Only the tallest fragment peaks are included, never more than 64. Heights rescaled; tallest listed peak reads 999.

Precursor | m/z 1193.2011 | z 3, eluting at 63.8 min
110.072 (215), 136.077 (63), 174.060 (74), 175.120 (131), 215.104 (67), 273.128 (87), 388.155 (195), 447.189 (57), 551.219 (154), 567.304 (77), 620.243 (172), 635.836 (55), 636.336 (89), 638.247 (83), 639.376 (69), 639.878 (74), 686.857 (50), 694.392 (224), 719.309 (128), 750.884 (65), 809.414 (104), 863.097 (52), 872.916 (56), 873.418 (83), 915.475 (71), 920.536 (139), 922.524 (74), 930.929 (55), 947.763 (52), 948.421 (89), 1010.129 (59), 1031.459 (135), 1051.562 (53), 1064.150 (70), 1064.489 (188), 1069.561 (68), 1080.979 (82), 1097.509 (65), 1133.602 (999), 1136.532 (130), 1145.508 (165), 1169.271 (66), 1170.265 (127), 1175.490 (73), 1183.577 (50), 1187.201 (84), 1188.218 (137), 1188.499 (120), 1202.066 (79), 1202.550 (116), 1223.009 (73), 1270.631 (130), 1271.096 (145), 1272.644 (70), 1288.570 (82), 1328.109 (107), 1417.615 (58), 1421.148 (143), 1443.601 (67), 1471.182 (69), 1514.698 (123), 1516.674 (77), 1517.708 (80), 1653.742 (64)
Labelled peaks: 110.07 is immonium H | 136.08 is immonium Y | 174.06 is b1 | 175.12 is y1 | 215.10 is int VD | 273.13 is b2 | 388.16 is b3 | 551.22 is b4 | 567.30 is y10++ | 620.24 is b5-H2O | 635.84 is y11++ | 638.25 is b5 | 694.39 is y6 | 719.31 is b6-H2O | 750.88 is y13++ | 809.41 is y7 | 872.92 is y15++ | 873.42 is y15++ 13C | 1031.46 is y18++ | 1064.15 is y27+++ | 1064.49 is y27+++ 13C | 1080.98 is y19++ | 1133.60 is y10 | 1145.51 is y20++ | 1175.49 is b9 | 1187.20 is prec-H2O+++ | 1202.07 is y21++ | 1223.01 is b20++ | 1288.57 is b10 | 1328.11 is y23++ | 1417.62 is b11 | 1421.15 is y24++ | 1516.67 is b12
Putative peptide: (+42.01)-MVDYSVWDHIEVSDDEDETHPNIDTASLFR (high, 99%)
Mods: acetylation on the N-terminus; Calculated monoisotopic mass: 3576.5627 Da; Precursor mass error: +5.2 ppm; Intensity explained: 63%; Cleavages seen: 18 of 29; Protein: Hsp90 co-chaperone Cdc37 (CDC37, Q16543); Location: 1-30; Protein's organism: Homo sapiens; Residues the ladder does not order: D8-H9, S13-D15, E16-D17, E18-T19, P21-I23, T25-F29

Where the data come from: The sample originates from Homo sapiens. Digested with trypsin. How were the ions fragmented? By HCD.